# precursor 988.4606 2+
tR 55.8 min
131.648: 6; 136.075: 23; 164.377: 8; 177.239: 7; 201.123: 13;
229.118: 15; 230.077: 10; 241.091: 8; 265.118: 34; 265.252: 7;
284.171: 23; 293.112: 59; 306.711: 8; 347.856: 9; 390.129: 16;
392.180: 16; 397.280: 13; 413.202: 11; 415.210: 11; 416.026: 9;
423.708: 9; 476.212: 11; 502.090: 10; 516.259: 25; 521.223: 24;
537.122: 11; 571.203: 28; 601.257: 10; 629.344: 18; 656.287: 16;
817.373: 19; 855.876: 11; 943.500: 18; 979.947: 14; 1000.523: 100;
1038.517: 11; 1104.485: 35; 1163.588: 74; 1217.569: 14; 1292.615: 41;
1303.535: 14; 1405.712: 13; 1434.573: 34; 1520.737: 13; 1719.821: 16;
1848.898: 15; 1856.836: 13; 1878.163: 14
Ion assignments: 136.075: immonium Y | 201.123: internal DL-CO | 229.118: internal DL | 265.118: a2 | 284.171: y2 | 293.112: b2 | 392.180: internal YDL | 415.210: y3 | 516.259: y4 | 521.223: internal EYDL | 571.203: b4 | 629.344: y5 | 943.500: y8 | 979.947: precursor-NH3 2+ | 1000.523: y9 | 1163.588: y10 | 1405.712: y12 | 1520.737: y13
Top candidate: YEYDLEYGTNVLTMHK
Match confidence: almost certain
Elemental formula: C89H130N20O29S | Error: +1.7 ppm | Explained intensity: 56% | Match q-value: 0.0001 | Residues the ladder does not order: Y1-E2, L5-E6, T9-V11, H15-K16

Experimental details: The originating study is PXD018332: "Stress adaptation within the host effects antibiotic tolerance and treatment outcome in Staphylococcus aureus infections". Sample source (organism): Staphylococcus aureus. Recorded for this sample: extract: insoluble protein fraction, trypsin digest. Protease used: trypsin. Instrument for these spectra: Q Exactive.